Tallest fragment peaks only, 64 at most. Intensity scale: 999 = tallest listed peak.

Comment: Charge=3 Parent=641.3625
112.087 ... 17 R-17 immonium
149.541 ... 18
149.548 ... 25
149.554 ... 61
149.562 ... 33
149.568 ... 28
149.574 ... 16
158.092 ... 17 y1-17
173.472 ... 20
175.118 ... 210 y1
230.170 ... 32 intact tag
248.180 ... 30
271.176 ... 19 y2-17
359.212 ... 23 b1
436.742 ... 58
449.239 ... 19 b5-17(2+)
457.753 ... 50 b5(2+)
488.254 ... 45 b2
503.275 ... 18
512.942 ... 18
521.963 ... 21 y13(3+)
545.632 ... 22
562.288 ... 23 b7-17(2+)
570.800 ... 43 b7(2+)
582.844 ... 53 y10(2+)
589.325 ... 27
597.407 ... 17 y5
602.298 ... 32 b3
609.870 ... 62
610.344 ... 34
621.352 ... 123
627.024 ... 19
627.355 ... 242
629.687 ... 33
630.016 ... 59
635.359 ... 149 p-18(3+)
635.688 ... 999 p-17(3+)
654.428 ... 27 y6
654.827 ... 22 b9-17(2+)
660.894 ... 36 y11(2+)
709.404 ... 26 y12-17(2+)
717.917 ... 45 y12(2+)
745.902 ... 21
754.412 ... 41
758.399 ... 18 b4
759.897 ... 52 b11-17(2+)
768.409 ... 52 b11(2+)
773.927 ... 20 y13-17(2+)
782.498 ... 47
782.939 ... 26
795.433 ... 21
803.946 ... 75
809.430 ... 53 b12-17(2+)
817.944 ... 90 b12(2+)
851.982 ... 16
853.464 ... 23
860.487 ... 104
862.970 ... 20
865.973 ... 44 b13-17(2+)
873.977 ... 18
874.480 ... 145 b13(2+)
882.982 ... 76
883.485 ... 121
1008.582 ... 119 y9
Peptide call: (+229.16)-EENRRPEQGPLVLR, 0.99
PTMs: a TMT 6/10/11-plex tag on the N-terminus
Elemental formula: C79[13C]4H141N26[15N]O25
Theoretical neutral mass: 1921.0696 Da
Precursor error: -2.1 ppm
Explained intensity: 62%
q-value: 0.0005
From protein: DUF8035 domain-containing protein (CTHT_0014550, G0S1R6)
Protein positions: 45-58
Protein's organism: Chaetomium thermophilum
Precursor neutral mass: 1921.066 Da
Stretches of unproven order: P6-E7, P10-L11

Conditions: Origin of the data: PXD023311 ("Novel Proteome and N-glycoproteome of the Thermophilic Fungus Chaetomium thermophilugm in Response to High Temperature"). Taxon: Thermochaetoides thermophila. Sample details: strain: CGMCC 3.17990; material: mycelium; medium: CCM medium; time: 3 days growth; temperature: 30, 50 and 55 °C mixed in one TMT set; fraction: 16. Proteolysis: trypsin. Peptides were fragmented with HCD and the spectra were recorded on Q Exactive Plus.